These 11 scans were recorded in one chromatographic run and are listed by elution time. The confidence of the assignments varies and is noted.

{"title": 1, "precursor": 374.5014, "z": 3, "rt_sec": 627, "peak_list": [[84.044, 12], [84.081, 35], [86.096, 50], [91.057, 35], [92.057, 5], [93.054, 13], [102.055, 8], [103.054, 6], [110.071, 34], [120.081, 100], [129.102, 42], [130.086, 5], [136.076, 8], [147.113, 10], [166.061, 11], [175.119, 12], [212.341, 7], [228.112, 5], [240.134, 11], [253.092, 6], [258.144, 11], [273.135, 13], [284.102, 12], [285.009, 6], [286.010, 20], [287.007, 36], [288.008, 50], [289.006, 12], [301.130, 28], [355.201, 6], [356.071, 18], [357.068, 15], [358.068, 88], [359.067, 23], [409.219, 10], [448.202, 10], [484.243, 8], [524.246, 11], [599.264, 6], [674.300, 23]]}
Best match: FYHPEKEDG
Match confidence: 0.30
Could also be: none of these 0.70
Fragment matches: 448.202 [b_3+], 674.300 [b_5+], 484.243 [internal PEKE], 599.264 [internal PEKED], 84.044 [imm. E-H2O], 84.081 [imm. K-NH3], 102.055 [imm. E], 110.071 [imm. H], 120.081 [imm. F], 136.076 [imm. Y]

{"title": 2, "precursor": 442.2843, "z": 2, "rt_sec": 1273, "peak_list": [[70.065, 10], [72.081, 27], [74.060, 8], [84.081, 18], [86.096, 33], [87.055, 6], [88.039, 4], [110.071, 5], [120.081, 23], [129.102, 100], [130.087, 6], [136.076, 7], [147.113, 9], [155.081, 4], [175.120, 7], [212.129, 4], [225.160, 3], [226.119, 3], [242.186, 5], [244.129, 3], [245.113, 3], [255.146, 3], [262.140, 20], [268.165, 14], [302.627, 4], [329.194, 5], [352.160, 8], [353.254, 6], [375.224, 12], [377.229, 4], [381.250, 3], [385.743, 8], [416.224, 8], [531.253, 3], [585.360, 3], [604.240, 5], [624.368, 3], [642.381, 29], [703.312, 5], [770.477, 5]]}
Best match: LKGPLLN(+0.98)K
Match confidence: 0.99
Could also be: none
Fragment matches: 147.113 [y_1+], 262.140 [y_2+], 375.224 [y_3+], 585.360 [y_5+], 642.381 [y_6+], 770.477 [y_7+], 385.743 [y_7++], 242.186 [b_2+], 129.102 [y_1-H2O+], 130.087 [y_1-NH3+], 244.129 [y_2-H2O+], 245.113 [y_2-NH3+], 377.229 [y_7-NH3++], 225.160 [b_2-NH3+], 268.165 [internal GPL], 381.250 [internal GPLL], 70.065 [imm. P], 84.081 [imm. K-NH3], 86.096 [imm. L/I]

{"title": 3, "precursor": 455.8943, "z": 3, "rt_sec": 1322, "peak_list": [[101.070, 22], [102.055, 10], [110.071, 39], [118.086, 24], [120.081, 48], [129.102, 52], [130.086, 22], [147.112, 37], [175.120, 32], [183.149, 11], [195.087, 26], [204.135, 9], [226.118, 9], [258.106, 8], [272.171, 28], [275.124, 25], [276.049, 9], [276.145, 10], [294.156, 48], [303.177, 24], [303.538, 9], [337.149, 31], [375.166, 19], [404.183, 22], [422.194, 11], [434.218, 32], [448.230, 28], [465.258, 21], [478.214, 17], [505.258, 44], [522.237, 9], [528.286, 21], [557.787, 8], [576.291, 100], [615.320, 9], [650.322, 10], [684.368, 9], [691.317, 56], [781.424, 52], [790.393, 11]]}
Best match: HGVPGQVDAAMAGR
Match confidence: 0.99
Could also be: none
Fragment matches: 175.120 [y_1+], 303.177 [y_3+], 434.218 [y_4+], 505.258 [y_5+], 691.317 [y_7+], 195.087 [b_2+], 294.156 [b_3+], 448.230 [b_5+], 576.291 [b_6+], 790.393 [b_8+], 276.145 [b_3-H2O+], 258.106 [internal DAA], 101.070 [imm. Q], 110.071 [imm. H]

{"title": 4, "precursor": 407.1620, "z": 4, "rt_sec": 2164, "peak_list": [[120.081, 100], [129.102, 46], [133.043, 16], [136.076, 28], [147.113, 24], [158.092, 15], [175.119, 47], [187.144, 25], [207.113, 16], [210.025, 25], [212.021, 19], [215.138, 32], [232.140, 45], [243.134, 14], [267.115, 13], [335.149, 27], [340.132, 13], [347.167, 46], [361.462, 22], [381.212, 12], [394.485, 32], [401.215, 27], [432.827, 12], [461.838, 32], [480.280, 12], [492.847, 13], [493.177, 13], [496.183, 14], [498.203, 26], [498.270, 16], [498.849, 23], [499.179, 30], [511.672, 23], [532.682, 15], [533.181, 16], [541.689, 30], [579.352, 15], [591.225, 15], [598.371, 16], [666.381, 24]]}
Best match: no peptide assigned

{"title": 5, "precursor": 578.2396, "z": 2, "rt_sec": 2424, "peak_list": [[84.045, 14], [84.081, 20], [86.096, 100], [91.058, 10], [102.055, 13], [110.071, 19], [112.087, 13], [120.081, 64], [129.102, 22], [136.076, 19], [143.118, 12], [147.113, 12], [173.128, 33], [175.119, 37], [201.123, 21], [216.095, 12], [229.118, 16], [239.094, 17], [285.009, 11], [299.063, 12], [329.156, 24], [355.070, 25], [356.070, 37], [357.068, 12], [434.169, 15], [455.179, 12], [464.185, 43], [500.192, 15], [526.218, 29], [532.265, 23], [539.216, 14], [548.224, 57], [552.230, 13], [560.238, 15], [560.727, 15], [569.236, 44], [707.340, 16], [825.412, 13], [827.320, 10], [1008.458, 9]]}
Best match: not identified

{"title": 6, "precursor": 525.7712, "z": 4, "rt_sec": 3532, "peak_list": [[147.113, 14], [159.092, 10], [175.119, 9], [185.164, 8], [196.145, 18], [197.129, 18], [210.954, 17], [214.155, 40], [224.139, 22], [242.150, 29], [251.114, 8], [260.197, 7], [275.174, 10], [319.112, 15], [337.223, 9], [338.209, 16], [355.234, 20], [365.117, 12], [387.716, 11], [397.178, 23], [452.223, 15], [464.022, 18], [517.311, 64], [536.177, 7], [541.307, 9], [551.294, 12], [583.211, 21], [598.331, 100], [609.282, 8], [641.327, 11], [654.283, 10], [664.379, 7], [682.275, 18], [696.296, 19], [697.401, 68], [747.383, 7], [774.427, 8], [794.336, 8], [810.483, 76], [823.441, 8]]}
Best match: GDRGPIGSIGPKGIPGEDGYR picked at isotope +2
Match confidence: 0.45
Could also be: none of these 0.55
Fragment matches: 175.119 [y_1+], 696.296 [y_6+], 397.178 [y_7++]

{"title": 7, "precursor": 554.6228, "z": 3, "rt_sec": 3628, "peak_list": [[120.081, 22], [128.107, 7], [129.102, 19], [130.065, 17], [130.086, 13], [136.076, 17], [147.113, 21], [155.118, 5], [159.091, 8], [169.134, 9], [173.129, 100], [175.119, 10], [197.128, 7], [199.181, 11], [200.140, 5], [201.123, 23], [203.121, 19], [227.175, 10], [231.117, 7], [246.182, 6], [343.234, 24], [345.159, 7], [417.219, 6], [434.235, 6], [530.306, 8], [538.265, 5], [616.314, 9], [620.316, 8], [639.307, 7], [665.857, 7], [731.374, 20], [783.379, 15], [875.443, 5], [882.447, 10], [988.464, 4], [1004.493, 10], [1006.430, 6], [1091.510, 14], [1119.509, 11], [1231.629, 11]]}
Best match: TVMVNIENPEGIPVK + a sodium ion in place of a proton (+21.982 Da) (site open)
Match confidence: 0.90
Could also be: none
Fragment matches: 147.113 [y_1+], 246.182 [y_2+], 343.234 [y_3+], 1004.493 [y_9+], 1231.629 [y_11+], 616.314 [y_11++], 665.857 [y_12++], 731.374 [y_13++], 201.123 [b_2+], 129.102 [y_1-H2O+], 130.086 [y_1-NH3+], 173.129 [a_2+], 169.134 [internal PV-CO], 197.128 [internal PV], 203.121 [internal VM-CO], 231.117 [internal VM], 345.159 [internal MVN]

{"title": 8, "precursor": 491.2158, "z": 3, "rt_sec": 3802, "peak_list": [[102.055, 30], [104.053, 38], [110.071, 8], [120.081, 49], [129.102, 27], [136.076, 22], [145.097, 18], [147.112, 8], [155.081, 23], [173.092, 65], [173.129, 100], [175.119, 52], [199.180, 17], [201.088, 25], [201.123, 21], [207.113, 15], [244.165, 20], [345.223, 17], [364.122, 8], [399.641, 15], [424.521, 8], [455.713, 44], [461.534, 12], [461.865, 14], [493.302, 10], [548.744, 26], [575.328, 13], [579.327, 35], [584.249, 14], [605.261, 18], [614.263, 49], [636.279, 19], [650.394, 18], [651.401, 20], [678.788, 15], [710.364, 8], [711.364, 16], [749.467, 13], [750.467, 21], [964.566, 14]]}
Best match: unknown

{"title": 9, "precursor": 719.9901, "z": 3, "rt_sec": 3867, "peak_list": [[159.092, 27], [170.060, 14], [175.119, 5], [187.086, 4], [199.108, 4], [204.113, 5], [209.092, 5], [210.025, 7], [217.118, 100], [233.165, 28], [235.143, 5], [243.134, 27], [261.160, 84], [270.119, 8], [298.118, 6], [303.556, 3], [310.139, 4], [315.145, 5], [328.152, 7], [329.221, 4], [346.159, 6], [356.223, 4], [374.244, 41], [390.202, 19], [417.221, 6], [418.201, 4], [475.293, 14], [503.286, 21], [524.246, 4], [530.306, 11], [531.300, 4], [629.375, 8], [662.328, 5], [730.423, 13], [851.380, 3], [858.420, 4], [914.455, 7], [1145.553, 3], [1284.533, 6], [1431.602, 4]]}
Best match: WQQGNIFSC(+57.02)SVMHEALHN
Match confidence: 0.90
Could also be: none
Fragment matches: 270.119 [y_2+], 851.380 [y_7+], 1284.533 [y_11+], 1431.602 [y_12+], 315.145 [b_2+], 298.118 [b_2-NH3+], 159.092 [imm. W]

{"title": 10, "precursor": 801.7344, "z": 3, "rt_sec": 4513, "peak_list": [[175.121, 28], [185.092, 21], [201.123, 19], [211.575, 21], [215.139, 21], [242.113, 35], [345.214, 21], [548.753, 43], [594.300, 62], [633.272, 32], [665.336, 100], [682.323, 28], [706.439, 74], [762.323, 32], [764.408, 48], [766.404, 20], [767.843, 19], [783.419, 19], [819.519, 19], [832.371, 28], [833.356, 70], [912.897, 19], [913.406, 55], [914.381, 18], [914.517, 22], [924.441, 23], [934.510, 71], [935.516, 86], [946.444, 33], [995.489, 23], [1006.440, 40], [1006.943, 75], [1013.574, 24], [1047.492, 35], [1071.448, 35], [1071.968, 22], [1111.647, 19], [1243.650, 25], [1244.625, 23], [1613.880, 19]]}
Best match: MRDVVLSIVN(+0.98)DLTIAESNC(+57.02)PR
Match confidence: 0.85
Could also be: none of these 0.15
Fragment matches: 175.121 [y_1+], 633.272 [y_5+], 762.323 [y_6+], 833.356 [y_7+], 946.444 [y_8+], 1047.492 [y_9+], 914.517 [b_8+], 1013.574 [b_9+], 1243.650 [b_11+], 783.419 [b_7-H2O+]

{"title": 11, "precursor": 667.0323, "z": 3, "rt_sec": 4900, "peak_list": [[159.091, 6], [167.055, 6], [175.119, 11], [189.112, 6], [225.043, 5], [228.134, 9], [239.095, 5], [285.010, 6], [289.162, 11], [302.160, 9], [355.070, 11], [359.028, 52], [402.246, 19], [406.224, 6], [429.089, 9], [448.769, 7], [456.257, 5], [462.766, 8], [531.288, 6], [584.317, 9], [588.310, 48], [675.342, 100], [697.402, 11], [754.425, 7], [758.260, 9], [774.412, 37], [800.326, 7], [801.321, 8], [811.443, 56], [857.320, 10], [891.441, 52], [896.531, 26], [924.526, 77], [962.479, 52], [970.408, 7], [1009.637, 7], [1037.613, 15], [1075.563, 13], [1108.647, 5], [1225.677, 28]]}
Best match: GRLEQLGGLLAN(+0.98)VSGELGGR picked at isotope +2
Match confidence: 0.90
Could also be: none
Fragment matches: 175.119 [y_1+], 289.162 [y_3+], 402.246 [y_4+], 531.288 [y_5+], 588.310 [y_6+], 675.342 [y_7+], 774.412 [y_8+], 456.257 [b_4+], 584.317 [b_5+], 697.402 [b_6+], 754.425 [b_7+], 811.443 [b_8+], 406.224 [b_8++], 924.526 [b_9+], 462.766 [b_9++], 1037.613 [b_10+], 1108.647 [b_11+], 896.531 [a_9+], 228.134 [internal LGG]

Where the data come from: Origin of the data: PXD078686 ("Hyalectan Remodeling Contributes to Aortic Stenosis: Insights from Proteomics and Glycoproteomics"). The sample material stems from Homo sapiens. Conditions of this sample: material: aortic valve leaflet; extract: 4 M guanidine hydrochloride extract (core matrisome), deglycosylated. The digesting enzyme was trypsin. How were the spectra acquired? On Q Exactive HF, using HCD.